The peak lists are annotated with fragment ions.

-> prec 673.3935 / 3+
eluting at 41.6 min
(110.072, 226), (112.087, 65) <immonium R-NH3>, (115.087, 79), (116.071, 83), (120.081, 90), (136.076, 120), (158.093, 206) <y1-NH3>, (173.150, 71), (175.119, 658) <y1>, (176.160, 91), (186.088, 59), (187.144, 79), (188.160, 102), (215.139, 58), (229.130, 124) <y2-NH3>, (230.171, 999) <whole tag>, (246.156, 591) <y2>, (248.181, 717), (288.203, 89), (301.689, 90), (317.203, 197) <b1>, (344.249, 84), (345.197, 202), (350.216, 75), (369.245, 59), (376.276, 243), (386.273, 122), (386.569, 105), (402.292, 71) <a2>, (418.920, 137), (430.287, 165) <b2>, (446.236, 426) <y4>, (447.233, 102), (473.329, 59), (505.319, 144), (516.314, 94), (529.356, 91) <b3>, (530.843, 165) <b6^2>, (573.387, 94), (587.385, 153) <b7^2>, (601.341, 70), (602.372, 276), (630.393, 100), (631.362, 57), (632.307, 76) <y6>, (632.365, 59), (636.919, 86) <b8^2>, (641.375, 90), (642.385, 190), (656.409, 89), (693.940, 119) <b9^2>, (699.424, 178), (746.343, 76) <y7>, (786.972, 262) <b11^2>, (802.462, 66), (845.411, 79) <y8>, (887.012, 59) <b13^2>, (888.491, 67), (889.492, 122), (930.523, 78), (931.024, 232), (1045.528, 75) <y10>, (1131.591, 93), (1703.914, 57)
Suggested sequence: [TMT6plex]-SIVSK[TMT6plex]SIVNADAEAR
Estimated probability: 0.99
Modified residues: a TMT 6/10/11-plex tag on the N-terminus and a TMT 6/10/11-plex tag on K5
Chemical formula: C81[13C]8H154N22[15N]2O28
Error: +0.7 ppm
Protein match: Allophycocyanin alpha chain (apcA, P06112)
Position in protein: 2-16
Protein's organism: Synechococcus sp.
Measured neutral mass: 2017.159 Da

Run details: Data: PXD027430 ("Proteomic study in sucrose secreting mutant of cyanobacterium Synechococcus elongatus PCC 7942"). The sample material stems from Synechococcus elongatus PCC 7942 = FACHB-805. Conditions of this sample: strain: PCC 7942. Digestion protease: trypsin. Data acquired on Q Exactive HF.